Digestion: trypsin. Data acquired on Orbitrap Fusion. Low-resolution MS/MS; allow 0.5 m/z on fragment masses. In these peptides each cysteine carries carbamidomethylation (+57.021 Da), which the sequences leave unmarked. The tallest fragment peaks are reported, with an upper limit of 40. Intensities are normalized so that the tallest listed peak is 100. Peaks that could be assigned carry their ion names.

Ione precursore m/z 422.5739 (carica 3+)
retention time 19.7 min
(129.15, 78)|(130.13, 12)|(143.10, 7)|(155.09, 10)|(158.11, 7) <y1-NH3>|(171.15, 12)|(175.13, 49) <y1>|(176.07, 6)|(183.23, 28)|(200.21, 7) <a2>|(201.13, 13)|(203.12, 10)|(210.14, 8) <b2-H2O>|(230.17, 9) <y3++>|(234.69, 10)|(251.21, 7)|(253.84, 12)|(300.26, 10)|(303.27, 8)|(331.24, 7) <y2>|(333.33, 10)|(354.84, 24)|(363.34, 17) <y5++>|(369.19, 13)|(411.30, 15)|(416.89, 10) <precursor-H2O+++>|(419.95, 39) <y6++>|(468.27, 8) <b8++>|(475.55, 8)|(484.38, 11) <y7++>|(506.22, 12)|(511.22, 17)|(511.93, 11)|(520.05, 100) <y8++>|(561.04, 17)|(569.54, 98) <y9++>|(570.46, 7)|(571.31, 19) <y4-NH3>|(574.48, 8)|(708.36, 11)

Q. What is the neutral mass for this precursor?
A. The neutral mass is 1264.700 Da, from (m/z − 1.00728) × 3.

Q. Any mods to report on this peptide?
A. No modification to report.

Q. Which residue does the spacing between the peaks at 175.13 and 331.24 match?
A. Measured gap 156.11 versus residue mass 156.10: a match to arginine (R).

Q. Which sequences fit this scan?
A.
#1 KVAELHEQRR [almost certain]

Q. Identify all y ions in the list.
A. y1, y2, y3, y5, y6, y7, y8 and y9.

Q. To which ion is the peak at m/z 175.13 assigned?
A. That's y1 at m/z 175.13, in other words the last residue (R), charge 1+.

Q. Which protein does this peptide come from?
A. [NADP+] succinate-semialdehyde dehydrogenase (MSMEG_6452, A0R678), residues 57 to 66; number of other genes with the same peptide: 1.

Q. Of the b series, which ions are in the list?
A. b8.